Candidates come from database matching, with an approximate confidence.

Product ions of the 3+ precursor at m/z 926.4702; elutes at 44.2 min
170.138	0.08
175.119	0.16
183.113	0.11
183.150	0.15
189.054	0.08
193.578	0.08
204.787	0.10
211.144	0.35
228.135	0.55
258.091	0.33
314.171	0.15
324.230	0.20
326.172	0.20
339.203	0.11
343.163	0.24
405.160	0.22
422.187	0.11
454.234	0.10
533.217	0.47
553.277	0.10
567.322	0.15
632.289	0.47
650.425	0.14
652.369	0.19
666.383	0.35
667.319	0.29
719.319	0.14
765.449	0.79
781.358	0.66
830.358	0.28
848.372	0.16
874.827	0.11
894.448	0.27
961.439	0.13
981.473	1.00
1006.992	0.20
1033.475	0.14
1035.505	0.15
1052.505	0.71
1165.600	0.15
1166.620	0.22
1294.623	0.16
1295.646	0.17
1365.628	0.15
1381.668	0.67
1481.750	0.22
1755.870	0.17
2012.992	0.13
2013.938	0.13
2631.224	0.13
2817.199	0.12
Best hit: GAVVDPLIPC[Carbamidomethyl]FQVSELASLNNNTYR
Probability correct: 0.99
Formula: C122H193N33O39S | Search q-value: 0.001 | Stretches of unproven order: G1-V3, V4-L7, P9-C10, F11-V13, N22-Y24
Fragment assignments: 981.47 (y8), 765.45 (b8), 1052.51 (y9), 1381.67 (y12), 781.36 (y6), 228.14 (b3), 533.22 (int PC[Carbamidomethyl]FQ), 632.29 (int PC[Carbamidomethyl]FQV), 211.14 (int PL), 258.09 (int PC[Carbamidomethyl]), 667.32 (y5), 894.45 (y7), 405.16 (int PC[Carbamidomethyl]F), 326.17 (int DPL), 1006.99 (y17^2), 324.23 (int PLI), 652.37 (b7), 1755.87 (y15), 175.12 (y1), 1294.62 (y11), 1035.51 (y9-NH3), 183.15 (int PL-CO), 1165.60 (y10), 314.17 (int VVD), 719.32 (int PC[Carbamidomethyl]FQVS), 553.28 (y4)

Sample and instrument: Cleaved with trypsin. Note that the data were acquired on Q Exactive HF with HCD fragmentation.